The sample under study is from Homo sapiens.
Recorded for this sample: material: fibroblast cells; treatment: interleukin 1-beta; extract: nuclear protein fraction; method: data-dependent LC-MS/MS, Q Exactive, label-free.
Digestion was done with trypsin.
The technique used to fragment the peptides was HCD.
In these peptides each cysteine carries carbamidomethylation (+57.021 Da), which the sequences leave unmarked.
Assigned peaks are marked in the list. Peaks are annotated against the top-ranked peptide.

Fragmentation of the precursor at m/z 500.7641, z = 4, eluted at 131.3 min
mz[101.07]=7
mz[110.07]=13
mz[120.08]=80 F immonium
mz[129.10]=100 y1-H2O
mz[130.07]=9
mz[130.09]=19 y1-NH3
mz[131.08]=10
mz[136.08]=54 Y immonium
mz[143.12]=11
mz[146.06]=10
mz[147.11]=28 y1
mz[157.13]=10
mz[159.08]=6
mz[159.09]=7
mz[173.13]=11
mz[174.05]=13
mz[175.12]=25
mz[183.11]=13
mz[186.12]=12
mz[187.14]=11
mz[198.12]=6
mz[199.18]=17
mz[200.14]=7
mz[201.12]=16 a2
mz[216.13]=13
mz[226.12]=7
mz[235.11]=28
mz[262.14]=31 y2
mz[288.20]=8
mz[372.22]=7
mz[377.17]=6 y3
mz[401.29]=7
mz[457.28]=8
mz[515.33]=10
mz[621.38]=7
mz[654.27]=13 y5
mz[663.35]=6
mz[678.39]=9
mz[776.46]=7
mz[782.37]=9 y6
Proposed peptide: IDFSKLTSLNVKYNN(+0.98)DK
Estimated probability: 85%
Molecular formula: C89H142N22O30; Theoretical neutral mass: 1999.0262 Da; Explained intensity: 53%